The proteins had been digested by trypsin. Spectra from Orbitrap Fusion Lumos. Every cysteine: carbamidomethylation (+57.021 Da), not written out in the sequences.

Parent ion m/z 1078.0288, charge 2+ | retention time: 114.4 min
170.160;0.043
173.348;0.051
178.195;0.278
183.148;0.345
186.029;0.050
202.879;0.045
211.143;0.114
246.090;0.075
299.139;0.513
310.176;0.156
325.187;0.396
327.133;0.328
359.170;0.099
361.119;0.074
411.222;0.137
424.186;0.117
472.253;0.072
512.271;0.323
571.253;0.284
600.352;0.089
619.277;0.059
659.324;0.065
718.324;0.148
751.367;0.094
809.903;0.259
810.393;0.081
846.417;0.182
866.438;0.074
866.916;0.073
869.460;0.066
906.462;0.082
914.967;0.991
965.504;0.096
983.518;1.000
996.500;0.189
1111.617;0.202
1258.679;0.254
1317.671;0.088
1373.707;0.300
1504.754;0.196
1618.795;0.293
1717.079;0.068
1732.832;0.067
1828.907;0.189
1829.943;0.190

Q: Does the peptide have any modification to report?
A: None.

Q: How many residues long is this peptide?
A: 17 residues in total.

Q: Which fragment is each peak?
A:
y8 983.518
y15 2+ 914.967
a2 299.139
internal-PIN 325.187
internal-PI-CO 183.148
b2 327.133
y4 512.271
y11 1373.707
y13 1618.795
internal-PINMD 571.253
y13 2+ 809.903
y10 1258.679
y9 1111.617
y12 1504.754
y16 2+ 996.500
y2 310.176
internal-PINMDF 718.324
y3 411.222
b3 424.186
internal-PI 211.143
internal-PNF 359.170
y8-H2O 965.504
y15-NH3 2+ 906.462
internal-NM 246.090
internal-NMD 361.119
y14 2+ 866.438
internal-PNFI 472.253

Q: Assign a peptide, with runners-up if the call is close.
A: YYPINMDFKPNFITTYK, 99%

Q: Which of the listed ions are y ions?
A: y2, y3, y4, y8, y9, y10, y11, y12, y13, y14, y15 and y16.

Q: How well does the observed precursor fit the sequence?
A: Error -3.0 ppm vs. calculated m/z 1078.0321.

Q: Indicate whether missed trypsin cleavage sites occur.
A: None were missed.

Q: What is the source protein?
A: Electrogenic sodium bicarbonate cotransporter 4 (SLC4A5, Q9BY07), residues 662 to 678.